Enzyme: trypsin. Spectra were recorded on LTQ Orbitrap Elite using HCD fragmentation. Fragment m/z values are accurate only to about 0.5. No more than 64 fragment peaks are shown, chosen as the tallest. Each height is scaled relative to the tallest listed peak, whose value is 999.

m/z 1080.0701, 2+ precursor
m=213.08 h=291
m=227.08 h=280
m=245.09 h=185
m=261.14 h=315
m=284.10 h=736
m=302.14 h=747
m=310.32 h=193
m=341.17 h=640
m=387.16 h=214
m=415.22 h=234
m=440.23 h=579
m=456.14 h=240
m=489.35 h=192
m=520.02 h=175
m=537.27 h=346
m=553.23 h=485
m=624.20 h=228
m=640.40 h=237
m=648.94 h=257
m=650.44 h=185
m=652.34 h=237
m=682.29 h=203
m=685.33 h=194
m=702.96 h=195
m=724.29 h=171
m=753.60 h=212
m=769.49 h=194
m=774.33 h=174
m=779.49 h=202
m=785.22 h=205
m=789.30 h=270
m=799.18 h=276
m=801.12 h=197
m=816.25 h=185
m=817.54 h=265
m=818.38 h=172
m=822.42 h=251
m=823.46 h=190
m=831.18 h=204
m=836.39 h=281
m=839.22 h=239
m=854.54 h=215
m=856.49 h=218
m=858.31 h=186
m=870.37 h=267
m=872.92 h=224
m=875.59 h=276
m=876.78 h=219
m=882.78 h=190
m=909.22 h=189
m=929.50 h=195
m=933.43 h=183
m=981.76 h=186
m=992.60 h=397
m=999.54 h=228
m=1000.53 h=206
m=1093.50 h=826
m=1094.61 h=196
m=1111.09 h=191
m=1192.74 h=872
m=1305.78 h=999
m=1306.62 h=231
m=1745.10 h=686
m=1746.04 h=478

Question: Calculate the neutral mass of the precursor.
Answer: That works out to 2158.126 Da: (m/z − 1.00728) × 2.

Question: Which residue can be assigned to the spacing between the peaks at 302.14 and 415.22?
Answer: The gap is 113.08, which matches leucine or isoleucine (L/I), residue mass 113.08.

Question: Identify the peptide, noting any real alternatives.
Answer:
1. ETALPENVIVTGNGNLYINK | 0.99

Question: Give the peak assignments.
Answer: y(12) = 1305.78, y(11) = 1192.74, y(10) = 1093.50, b(3) = 302.14, b(3)-H2O = 284.10, y(16) = 1745.10, y(16) M+1 = 1746.04, y(9) = 992.60, y(4) = 537.27, y(2) = 261.14, b(2)-H2O = 213.08, b(8)-H2O = 836.39, b(4) = 415.22, y(12) M+1 = 1306.62, y(16) 2+ = 872.92, b(8) = 854.54, a(4) = 387.16, y(10) M+1 = 1094.61, y(17) 2+ = 929.50, y(13) 2+ = 702.96, y(5) = 650.44